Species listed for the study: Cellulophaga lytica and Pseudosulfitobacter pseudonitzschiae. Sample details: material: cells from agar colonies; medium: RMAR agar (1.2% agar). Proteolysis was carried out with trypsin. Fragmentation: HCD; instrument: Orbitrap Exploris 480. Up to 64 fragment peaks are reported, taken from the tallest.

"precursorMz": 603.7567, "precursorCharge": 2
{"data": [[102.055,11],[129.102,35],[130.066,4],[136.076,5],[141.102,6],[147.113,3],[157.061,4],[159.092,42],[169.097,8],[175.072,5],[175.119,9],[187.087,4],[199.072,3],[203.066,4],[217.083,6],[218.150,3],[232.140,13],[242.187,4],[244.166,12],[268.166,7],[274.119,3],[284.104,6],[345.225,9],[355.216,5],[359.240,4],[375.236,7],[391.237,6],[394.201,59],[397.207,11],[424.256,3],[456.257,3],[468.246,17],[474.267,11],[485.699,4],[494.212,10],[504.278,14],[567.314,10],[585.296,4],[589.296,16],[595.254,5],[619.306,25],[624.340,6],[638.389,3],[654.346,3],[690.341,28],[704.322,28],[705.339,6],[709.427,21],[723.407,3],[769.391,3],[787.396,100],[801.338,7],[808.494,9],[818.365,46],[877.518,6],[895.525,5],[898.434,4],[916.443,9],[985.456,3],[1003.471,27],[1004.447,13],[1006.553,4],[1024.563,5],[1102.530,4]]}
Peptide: SDWNDDEIGR (confidence 99%)
Formula: C49H71N15O21; Calculated monoisotopic mass: 1205.4949 Da; Precursor mass error: +3.3 ppm; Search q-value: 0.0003; Taxon: Cellulophaga lytica
Explained peaks: [(175.119, "y1"), (232.140, "y2"), (345.225, "y3"), (474.267, "y4"), (589.296, "y5"), (704.322, "y6"), (818.365, "y7"), (1004.447, "y8"), (203.066, "b2"), (456.257, "y4-H2O"), (801.338, "y7-NH3"), (494.212, "y8-NH3++"), (175.072, "a2"), (102.055, "E immonium"), (159.092, "W immonium")]